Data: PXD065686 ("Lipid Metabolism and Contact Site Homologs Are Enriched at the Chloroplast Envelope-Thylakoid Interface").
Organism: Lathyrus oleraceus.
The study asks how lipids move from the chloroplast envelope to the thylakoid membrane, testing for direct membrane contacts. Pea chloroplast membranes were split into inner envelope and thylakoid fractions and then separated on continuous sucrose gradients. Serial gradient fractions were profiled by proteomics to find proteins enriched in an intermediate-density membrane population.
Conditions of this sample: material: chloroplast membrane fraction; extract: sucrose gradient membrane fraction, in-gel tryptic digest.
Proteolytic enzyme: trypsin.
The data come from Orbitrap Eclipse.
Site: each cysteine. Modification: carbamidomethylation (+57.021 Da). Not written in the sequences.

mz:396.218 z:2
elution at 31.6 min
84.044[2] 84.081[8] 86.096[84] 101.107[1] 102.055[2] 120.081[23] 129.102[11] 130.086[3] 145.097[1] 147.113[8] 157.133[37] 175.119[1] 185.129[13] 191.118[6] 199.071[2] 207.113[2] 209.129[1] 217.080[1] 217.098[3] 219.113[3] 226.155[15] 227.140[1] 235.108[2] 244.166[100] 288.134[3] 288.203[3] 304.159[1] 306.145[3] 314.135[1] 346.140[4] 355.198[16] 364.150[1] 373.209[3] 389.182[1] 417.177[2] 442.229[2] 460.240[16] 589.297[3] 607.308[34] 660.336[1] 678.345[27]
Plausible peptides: {"LAFSEPK": "confident, 99%"}
Matched intensity: 97%
Cleavages seen: 6 of 6
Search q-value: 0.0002
Protein: Uroporphyrinogen decarboxylase (KIW84_053866, A0A9D4WWA2)
Species: Pisum sativum
Observed mass: 790.421 Da
Marked peaks: 84.04 immonium E-H2O, 84.08 immonium K-NH3, 86.10 immonium L/I, 101.11 immonium K, 102.06 immonium E, 120.08 immonium F, 129.10 y1-H2O, 130.09 y1-NH3, 147.11 y1, 157.13 a2, 185.13 b2, 191.12 int(AF-CO), 207.11 int(FS-CO), 217.10 int(FS-H2O), 219.11 int(AF), 226.16 y2-H2O, 227.14 y2-NH3, 235.11 int(FS), 244.17 y2, 288.13 int(AFS-H2O), 304.16 y5(2+), 306.15 int(AFS), 314.14 int(SEP), 346.14 int(FSE-H2O), 355.20 y3-H2O, 364.15 int(FSE), 373.21 y3, 442.23 y4-H2O, 460.24 y4, 589.30 y5-H2O, 607.31 y5, 660.34 y6-H2O, 678.35 y6